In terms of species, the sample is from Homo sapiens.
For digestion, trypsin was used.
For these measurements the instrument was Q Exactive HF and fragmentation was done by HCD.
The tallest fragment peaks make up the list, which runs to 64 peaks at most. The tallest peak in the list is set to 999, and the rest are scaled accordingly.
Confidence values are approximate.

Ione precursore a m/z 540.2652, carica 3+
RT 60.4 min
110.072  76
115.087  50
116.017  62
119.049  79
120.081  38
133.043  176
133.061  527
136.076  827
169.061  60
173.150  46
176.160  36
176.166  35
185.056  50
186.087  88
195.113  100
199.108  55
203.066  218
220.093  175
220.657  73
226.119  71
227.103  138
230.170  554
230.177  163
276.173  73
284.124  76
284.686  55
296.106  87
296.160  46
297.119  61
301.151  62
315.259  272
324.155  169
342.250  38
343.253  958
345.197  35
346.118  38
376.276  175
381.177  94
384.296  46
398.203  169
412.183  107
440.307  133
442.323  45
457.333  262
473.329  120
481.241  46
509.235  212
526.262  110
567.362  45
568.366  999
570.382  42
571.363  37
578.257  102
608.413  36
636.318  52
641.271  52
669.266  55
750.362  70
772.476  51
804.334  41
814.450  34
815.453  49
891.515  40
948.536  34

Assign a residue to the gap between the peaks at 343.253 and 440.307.
For a gap of 97.054, the match is proline (P), with residue mass 97.053.

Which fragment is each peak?
133.061: y1 +N; 220.093: y2 +S; 343.253: b1 +(tmt)-L; 440.307: b2 +P; 568.366: b3 +Q; 891.515: b6 +PPE; 948.536: b7 +G; 203.066: y2-NH3; 315.259: a1; 186.087: internal GQ; 195.113: internal PP; 199.108: internal PE-CO; 226.119: internal PQ; 227.103: internal PE; 284.124: internal PEG; 324.155: internal PPE; 346.118: internal GQC(cam); 381.177: internal PPEG; 412.183: internal PEGQ; 509.235: internal PPEGQ; 669.266: internal PPEGQC(cam); 133.043: imm C(cam); 136.076: imm Y; 230.170: cleaved tag

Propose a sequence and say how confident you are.
(tmt)-LPQPPEGQC(cam)YSN
How sure: secure, 99%

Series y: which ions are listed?
y1 and y2.

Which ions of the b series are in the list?
b1, b2, b3, b6 and b7.